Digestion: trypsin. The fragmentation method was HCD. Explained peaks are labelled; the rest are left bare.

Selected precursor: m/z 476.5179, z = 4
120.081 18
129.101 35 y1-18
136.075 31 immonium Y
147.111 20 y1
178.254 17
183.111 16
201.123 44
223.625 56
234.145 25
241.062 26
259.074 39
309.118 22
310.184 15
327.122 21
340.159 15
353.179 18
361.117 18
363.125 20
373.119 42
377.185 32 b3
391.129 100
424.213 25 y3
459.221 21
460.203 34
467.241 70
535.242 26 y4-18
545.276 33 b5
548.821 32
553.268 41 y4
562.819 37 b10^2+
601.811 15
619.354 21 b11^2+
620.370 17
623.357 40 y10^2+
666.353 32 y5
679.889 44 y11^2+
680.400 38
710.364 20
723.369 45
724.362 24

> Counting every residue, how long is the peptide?
16 residues.

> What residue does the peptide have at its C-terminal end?
Residue: lysine (K).

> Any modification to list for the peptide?
Yes. What should be reported: oxidation on M2.

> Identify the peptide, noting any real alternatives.
KM(+15.99)TPALNRPVLLENYK
Probability correct: 0.99